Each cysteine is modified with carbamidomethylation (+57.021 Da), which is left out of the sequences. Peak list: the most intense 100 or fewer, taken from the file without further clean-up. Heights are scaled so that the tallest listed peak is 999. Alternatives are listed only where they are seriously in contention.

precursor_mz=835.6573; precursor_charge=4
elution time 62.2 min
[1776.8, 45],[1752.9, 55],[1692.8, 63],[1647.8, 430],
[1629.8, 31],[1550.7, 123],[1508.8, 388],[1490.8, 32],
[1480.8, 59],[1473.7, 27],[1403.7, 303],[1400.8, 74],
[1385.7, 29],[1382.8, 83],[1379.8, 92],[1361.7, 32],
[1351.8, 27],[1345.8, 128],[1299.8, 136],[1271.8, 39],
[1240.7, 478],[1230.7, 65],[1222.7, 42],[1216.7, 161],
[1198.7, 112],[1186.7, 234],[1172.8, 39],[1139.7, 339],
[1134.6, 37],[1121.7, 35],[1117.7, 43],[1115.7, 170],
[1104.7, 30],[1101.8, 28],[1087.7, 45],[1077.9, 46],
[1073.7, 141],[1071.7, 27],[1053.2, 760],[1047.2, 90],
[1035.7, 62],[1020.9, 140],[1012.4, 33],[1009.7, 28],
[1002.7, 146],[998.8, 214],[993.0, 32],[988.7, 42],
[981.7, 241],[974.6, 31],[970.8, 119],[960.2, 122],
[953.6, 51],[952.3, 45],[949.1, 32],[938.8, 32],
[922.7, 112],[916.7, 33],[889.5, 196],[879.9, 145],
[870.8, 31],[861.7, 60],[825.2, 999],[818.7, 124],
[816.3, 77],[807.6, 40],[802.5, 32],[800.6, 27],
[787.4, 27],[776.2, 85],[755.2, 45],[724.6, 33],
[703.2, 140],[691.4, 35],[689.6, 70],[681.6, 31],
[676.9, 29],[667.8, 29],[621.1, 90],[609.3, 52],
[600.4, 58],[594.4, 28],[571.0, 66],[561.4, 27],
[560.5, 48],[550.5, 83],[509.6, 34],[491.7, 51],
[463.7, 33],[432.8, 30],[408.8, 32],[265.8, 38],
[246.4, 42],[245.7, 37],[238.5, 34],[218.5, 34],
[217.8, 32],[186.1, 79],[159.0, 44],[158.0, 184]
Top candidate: AIYDIERPDLITYEPFYTSAYEEKQER
How sure: very high
Other contenders: n/a
Calculated mass: 3338.5983 Da | Measured neutral mass: 3338.600 Da | Order taken from the database: A1-R7, P8-D9, Y13-E14, S19-A20, E23-R27
Annotation:
* 621.1 = y10^2
* 689.6 = y5
* 776.2 = y12^2
* 818.7 = y6
* 861.7 = b7
* 960.2 = b16-18^2 or y23^3
* 970.8 = y15^2
* 981.7 = y7
* 1020.9 = y16^2
* 1073.7 = b9
* 1121.7 = y9-18
* 1139.7 = y9
* 1186.7 = b10
* 1222.7 = y10-18
* 1240.7 = y10
* 1271.8 = a11
* 1299.8 = b11
* 1382.8 = y22^2 or b12-18
* 1385.7 = y11-18
* 1400.8 = b12
* 1403.7 = y11
* 1550.7 = y12
* 1647.8 = y13
* 1692.8 = b14

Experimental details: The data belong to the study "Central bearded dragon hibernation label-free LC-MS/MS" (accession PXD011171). Sampled organism(s): Pogona vitticeps. For digestion, trypsin was used. Which instrument? Orbitrap Fusion Lumos. Fragment masses are of low resolution, good to about 0.5 m/z.